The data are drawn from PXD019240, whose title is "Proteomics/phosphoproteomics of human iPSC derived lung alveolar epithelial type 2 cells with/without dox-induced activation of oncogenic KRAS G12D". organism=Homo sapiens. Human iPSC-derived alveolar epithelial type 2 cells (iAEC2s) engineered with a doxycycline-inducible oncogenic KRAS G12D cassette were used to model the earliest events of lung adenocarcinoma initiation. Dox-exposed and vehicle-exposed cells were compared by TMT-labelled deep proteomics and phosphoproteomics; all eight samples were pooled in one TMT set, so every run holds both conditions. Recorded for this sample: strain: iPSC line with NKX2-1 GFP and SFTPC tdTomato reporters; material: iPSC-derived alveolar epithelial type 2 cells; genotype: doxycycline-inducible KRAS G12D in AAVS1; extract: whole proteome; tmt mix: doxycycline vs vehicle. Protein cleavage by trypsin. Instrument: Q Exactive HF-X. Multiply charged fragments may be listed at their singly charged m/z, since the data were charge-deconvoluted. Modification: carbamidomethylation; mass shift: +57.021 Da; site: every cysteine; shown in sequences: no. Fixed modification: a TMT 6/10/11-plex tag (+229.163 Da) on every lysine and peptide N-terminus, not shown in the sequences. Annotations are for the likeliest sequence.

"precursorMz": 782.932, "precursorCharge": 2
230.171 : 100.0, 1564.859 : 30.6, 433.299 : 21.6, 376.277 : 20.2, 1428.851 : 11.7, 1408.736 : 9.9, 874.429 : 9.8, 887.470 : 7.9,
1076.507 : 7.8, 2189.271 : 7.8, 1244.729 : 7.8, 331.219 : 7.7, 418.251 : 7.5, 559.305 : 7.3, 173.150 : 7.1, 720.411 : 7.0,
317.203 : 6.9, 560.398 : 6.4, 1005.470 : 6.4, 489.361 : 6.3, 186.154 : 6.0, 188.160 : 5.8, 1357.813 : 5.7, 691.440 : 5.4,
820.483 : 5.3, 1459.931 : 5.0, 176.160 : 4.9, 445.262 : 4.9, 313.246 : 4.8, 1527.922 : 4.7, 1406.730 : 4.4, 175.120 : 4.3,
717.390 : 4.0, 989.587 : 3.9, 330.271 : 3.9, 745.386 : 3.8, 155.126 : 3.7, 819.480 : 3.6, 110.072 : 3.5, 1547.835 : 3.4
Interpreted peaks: 230.171: cleaved tag, 317.203: b1, 376.277: y1, 445.262: b2, 489.361: y2, 559.305: b3, 560.398: y3, 691.440: y4, 717.390: a4, 745.386: b4, 820.483: y5, 874.429: b5, 1005.470: b6, 1076.507: b7, 1564.859: parent
Proposed peptide: SQNWEMAIK
Confidence: confident, 99%
Next best: none
Backbone bonds with an ion: 8 of 8; Taxon: Homo sapiens